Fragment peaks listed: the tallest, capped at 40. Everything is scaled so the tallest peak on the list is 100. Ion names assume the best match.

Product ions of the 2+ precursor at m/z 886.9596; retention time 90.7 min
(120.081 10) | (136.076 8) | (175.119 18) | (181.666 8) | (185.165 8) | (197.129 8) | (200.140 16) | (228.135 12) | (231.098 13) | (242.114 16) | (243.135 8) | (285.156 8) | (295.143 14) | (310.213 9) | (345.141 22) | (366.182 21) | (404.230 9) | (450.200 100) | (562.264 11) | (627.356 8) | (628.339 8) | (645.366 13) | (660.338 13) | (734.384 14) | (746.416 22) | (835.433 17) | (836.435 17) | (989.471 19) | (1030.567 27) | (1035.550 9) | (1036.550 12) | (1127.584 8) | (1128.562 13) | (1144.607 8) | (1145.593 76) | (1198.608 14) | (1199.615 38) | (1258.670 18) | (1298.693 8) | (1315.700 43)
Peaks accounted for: 175.12 (y1) | 200.14 (int. NL-CO) | 228.14 (int. NL) | 231.10 (b2) | 285.16 (int. NLG) | 345.14 (b3) | 404.23 (y4) | 627.36 (y7-H2O) | 645.37 (y7) | 746.42 (y8) | 836.44 (y17++) | 1030.57 (y11) | 1127.58 (y12-H2O) | 1128.56 (b11) | 1145.59 (y12) | 1258.67 (y13) | 1315.70 (y14)
Proposed peptides: {"TENLGLN[Deamidated]GNLTGALSAAR": "98%"}
Modifications: deamidation on N7 | Molecular formula: C73H125N23O28 | Precursor mass error: -1.0 ppm | Matched intensity: 47% | Bonds covered: 11 of 17 | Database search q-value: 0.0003 | From protein: Probable sugar transferase (Rv1516c, P71795) | Species: Mycobacterium tuberculosis | Observed mass: 1771.905 Da

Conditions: Source species: Mycobacterium tuberculosis H37Rv. Digestion protease: trypsin. Note that the instrument was Orbitrap Eclipse.